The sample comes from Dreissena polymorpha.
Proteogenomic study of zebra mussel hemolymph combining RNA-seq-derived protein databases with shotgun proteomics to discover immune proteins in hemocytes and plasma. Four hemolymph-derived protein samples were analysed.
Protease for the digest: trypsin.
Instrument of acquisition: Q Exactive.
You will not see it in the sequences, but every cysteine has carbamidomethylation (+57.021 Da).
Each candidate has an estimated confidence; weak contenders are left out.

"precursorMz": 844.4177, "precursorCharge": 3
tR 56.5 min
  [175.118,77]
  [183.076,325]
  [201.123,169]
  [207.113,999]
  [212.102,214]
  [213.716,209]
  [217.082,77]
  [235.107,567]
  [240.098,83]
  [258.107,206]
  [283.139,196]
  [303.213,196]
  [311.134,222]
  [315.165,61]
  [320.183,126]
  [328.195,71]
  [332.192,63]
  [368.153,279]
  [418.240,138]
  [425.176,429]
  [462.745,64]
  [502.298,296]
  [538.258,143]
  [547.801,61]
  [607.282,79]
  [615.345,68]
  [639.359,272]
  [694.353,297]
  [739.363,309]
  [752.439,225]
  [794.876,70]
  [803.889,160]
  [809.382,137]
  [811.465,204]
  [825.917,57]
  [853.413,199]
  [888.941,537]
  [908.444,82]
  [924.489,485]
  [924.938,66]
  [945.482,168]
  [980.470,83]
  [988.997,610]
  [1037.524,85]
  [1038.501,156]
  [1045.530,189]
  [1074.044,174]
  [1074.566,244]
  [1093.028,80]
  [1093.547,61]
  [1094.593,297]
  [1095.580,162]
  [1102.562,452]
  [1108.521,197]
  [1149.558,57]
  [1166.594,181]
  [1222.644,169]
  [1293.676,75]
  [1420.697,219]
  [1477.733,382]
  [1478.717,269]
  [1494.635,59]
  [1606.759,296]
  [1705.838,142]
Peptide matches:
1. SFLDTTTDKNDAGAGIGDLHGINAK (prob. 90%)
Elemental formula: C107H171N31O40; Matched intensity: 29%; Backbone bonds with an ion: 9 of 24; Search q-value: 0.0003; Protein's organism: Dreissena polymorpha; Precursor neutral mass: 2530.231 Da; Order not fixed by the main ion series: S1-F2, L3-D11, G13-A14, G15-I16, G17-D18, G21-I22, N23-K25
Peak annotations:
  [175.118,77] = none
  [183.076,325] = none
  [201.123,169] = y2-NH3
  [207.113,999] = a2
  [212.102,214] = none
  [213.716,209] = none
  [217.082,77] = none
  [235.107,567] = b2
  [240.098,83] = none
  [258.107,206] = none
  [283.139,196] = none
  [303.213,196] = none
  [311.134,222] = none
  [315.165,61] = y3-NH3
  [320.183,126] = y6++
  [328.195,71] = none
  [332.192,63] = y3
  [368.153,279] = none
  [418.240,138] = none
  [425.176,429] = none
  [462.745,64] = y9++
  [502.298,296] = y5
  [538.258,143] = none
  [547.801,61] = y11++
  [607.282,79] = none
  [615.345,68] = none
  [639.359,272] = y6
  [694.353,297] = none
  [739.363,309] = none
  [752.439,225] = y7
  [794.876,70] = none
  [803.889,160] = none
  [809.382,137] = none
  [811.465,204] = none
  [825.917,57] = none
  [853.413,199] = none
  [888.941,537] = none
  [908.444,82] = none
  [924.489,485] = y9
  [924.938,66] = none
  [945.482,168] = none
  [980.470,83] = none
  [988.997,610] = none
  [1037.524,85] = none
  [1038.501,156] = none
  [1045.530,189] = none
  [1074.044,174] = none
  [1074.566,244] = none
  [1093.028,80] = none
  [1093.547,61] = none
  [1094.593,297] = y11
  [1095.580,162] = none
  [1102.562,452] = none
  [1108.521,197] = none
  [1149.558,57] = none
  [1166.594,181] = none
  [1222.644,169] = y13
  [1293.676,75] = y14
  [1420.697,219] = none
  [1477.733,382] = none
  [1478.717,269] = none
  [1494.635,59] = none
  [1606.759,296] = none
  [1705.838,142] = none